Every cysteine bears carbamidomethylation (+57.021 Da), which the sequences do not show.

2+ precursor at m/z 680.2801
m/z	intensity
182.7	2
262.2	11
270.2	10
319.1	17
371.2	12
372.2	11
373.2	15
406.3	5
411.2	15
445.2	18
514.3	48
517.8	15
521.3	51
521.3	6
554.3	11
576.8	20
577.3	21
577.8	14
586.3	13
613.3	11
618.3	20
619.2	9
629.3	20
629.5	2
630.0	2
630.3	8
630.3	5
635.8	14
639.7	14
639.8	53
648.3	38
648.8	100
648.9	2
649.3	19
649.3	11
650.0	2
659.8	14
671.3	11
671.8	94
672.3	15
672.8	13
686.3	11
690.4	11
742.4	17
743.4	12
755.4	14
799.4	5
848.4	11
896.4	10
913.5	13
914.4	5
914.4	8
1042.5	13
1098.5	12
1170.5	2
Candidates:
1) [Acetyl]-M[Oxidation]EQNGLDHDSR (0.99)
Elemental formula: C52H82N18O23S | Mass error: -4.7 ppm | Bond coverage: 8 of 10 | Precursor neutral mass: 1358.546 Da | Order not shown by the fragments: H8-D9, S10-R11
Ion assignments:
182.7	2	unassigned
262.2	11	y2
270.2	10	unassigned
319.1	17	b2
371.2	12	unassigned
372.2	11	unassigned
373.2	15	unassigned
406.3	5	unassigned
411.2	15	unassigned
445.2	18	unassigned
514.3	48	y4
517.8	15	unassigned
521.3	51	y9++
521.3	6	unassigned
554.3	11	unassigned
576.8	20	unassigned
577.3	21	unassigned
577.8	14	unassigned
586.3	13	unassigned
613.3	11	unassigned
618.3	20	b5
619.2	9	b5 iso1
629.3	20	y5
629.5	2	unassigned
630.0	2	unassigned
630.3	8	unassigned
630.3	5	unassigned
635.8	14	unassigned
639.7	14	unassigned
639.8	53	unassigned
648.3	38	unassigned
648.8	100	unassigned
648.9	2	unassigned
649.3	19	unassigned
649.3	11	unassigned
650.0	2	unassigned
659.8	14	unassigned
671.3	11	precursor-H2O++
671.8	94	unassigned
672.3	15	unassigned
672.8	13	unassigned
686.3	11	unassigned
690.4	11	unassigned
742.4	17	y6
743.4	12	unassigned
755.4	14	unassigned
799.4	5	y7
848.4	11	unassigned
896.4	10	y8-NH3
913.5	13	y8
914.4	5	y8 iso1
914.4	8	unassigned
1042.5	13	unassigned
1098.5	12	b9
1170.5	2	y10

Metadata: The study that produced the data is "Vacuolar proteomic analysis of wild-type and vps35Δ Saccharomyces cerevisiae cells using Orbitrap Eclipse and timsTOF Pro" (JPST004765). Species sampled: Saccharomyces cerevisiae. Experimental condition: strain: BY4741; material: isolated vacuoles; genotype: wild type; time: stationary phase. The peptides result from digestion with trypsin. Expect fragment mass errors of up to 0.5 m/z.